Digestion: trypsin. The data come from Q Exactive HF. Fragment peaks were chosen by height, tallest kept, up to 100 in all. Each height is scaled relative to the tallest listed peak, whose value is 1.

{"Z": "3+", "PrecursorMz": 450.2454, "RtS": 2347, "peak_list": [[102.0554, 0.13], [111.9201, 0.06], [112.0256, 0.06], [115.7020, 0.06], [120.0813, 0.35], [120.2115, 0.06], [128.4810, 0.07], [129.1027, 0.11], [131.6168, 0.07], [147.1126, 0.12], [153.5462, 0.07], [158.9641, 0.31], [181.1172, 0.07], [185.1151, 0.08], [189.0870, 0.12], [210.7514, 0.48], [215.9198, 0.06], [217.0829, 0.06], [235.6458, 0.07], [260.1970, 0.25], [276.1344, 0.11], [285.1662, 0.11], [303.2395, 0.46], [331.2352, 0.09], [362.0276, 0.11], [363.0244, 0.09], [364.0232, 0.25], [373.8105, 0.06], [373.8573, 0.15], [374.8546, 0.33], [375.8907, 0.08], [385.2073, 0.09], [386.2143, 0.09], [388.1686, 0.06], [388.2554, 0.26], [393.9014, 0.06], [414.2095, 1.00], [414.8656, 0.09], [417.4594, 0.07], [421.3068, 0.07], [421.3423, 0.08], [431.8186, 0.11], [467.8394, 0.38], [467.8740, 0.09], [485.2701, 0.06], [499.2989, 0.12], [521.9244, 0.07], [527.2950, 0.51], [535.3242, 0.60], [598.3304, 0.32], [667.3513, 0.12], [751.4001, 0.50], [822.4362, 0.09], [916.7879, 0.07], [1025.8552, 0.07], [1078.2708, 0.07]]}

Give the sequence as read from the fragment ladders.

The precursor at m/z 450.2454, charge 3+, has a neutral mass of 1347.714 Da.

From the C-terminus, the y series, with water plus one proton (19.018) as its origin:
y1 147.1126: +128.0948 = K
y2 260.1970: +113.0844 = L/I
y3 331.2352: +71.0382 = A
y4 388.2554: +57.0202 = G
y5 535.3242: +147.0688 = F
y7 751.4001: +216.0759 = perhaps D + T, or E + S (order unknown)
y8 822.4362: +71.0361 = A
Interval from the last y ion to the full peptide (MH+): 526.29 = a gap (residues unknown)

b ions read from the N-terminal end; the starting point is a proton (1.007):
b2 285.1662: +284.1589 = perhaps Q + R (order unknown)
b3 414.2095: +129.0433 = E
b4 527.2950: +113.0855 = L/I
b5 598.3304: +71.0354 = A

Together the steps give [gap 284.1589]ELA[gap 216.0759]FGALK, with each open stretch written as its mass. Read L as L or I.

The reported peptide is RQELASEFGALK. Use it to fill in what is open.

RQ weighs 284.160, for the gap of 284.1589.
SE weighs 216.075, for the gap of 216.0759.
Peptide mass: 1347.715 Da (calculated).

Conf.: high
Peak identities:
147.1126  y1
260.1970  y2
331.2352  y3
388.2554  y4
535.3242  y5
751.4001  y7
822.4362  y8
285.1662  b2
414.2095  b3
527.2950  b4
598.3304  b5
129.1027  y1-H2O
667.3513  b6-H2O
386.2143  a3
499.2989  a4
189.0870  internal SE-CO
217.0829  internal SE
276.1344  internal FGA
102.0554  E immonium
120.0813  F immonium